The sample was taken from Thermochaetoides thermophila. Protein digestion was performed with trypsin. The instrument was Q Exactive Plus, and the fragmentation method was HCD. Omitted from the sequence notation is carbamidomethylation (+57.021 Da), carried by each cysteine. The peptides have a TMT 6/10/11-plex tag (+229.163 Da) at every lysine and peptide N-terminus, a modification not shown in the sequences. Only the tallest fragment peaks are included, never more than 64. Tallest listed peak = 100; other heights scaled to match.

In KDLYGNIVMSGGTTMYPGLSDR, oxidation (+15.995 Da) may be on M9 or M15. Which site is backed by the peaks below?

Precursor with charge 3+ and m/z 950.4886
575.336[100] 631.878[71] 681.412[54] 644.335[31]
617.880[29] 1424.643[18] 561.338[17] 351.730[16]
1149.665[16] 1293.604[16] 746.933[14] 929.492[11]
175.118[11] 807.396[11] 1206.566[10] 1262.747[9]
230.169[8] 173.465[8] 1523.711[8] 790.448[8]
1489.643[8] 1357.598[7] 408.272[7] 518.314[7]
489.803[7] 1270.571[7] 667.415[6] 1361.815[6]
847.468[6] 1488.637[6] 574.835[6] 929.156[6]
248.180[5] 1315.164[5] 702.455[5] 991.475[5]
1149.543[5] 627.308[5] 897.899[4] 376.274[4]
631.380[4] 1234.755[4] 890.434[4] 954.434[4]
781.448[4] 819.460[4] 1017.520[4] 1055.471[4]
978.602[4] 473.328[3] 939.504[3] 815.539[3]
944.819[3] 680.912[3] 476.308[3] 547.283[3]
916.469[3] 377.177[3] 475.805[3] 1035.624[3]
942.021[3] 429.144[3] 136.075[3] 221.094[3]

The evidence from b9++ at 746.933, b10++ at 790.448 and y13 at 1357.598 fits M15 and not M9. The site turns out to be M15: KDLYGNIVMSGGTTM[Oxidation]YPGLSDR.

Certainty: very high, 99%
Ions assigned: 136.075 = immonium Y, 175.118 = y1, 230.169 = tag ion, 351.730 = b2++, 377.177 = y3, 408.272 = b3++, 489.803 = b4++, 518.314 = b5++, 547.283 = y5, 575.336 = b6++, 627.308 = y6-NH3, 631.878 = b7++, 644.335 = y6, 681.412 = b8++, 702.455 = b2, 746.933 = b9++, 781.448 = b10-H2O++, 790.448 = b10++, 807.396 = y7, 815.539 = b3, 847.468 = b12++, 890.434 = y8-CH4SO, 929.156 = p-CH4SO+++, 929.492 = p-CH4SO+++ isotope, 939.504 = b14-H2O++, 944.819 = p-NH3+++, 954.434 = y8, 978.602 = b4, 991.475 = y9-CH4SO, 1035.624 = b5, 1055.471 = y9, 1149.543 = y11-CH4SO, 1149.665 = b6, 1206.566 = y12-CH4SO, 1234.755 = a7, 1262.747 = b7, 1270.571 = y12, 1293.604 = y13-CH4SO, 1357.598 = y13, 1361.815 = b8, 1424.643 = y14-CH4SO, 1488.637 = y14, 1489.643 = y14 isotope, 1523.711 = y15-CH4SO